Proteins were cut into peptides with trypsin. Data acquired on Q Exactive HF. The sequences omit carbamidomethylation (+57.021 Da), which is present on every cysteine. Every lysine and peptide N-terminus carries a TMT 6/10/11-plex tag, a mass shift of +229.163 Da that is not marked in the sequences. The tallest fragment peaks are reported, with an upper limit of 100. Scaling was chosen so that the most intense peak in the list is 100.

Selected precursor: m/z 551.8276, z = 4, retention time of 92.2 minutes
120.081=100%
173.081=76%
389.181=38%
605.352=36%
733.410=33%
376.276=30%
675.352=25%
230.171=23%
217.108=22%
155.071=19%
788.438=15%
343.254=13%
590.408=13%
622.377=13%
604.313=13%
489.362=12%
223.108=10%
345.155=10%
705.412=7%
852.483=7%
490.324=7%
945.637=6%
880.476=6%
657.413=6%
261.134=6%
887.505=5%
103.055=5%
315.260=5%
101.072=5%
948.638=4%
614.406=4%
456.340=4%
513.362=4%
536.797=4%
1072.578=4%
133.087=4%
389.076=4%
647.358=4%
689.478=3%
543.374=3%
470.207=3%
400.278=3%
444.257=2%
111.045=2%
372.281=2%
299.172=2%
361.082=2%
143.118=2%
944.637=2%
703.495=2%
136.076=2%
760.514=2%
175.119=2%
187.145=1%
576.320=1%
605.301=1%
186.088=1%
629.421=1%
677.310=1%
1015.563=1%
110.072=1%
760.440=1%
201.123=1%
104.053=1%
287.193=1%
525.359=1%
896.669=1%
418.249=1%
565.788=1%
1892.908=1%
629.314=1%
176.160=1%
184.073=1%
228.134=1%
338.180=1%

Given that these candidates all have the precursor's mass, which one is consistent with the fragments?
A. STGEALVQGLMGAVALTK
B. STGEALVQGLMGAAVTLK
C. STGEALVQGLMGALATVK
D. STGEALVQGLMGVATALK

The answer is STGEALVQGLMGAAVTLK, option B. Matched b and y ions stand at 10 for A, 12 for B, 9 for C and 9 for D.

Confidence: 0.99
Peak identities:
imm. Q	101.072
imm. M	104.053
tag ion	230.171
y3-NH3++	287.193
y1+	376.276
b2+	418.249
y2+	489.362
a4+	576.320
y3+	590.408
b4+	604.313
a5+	647.358
b5+	675.352
y4+	689.478
a6+	760.440
y5+	760.514
b6+	788.438
b7+	887.505
b8+	1015.563
b9+	1072.578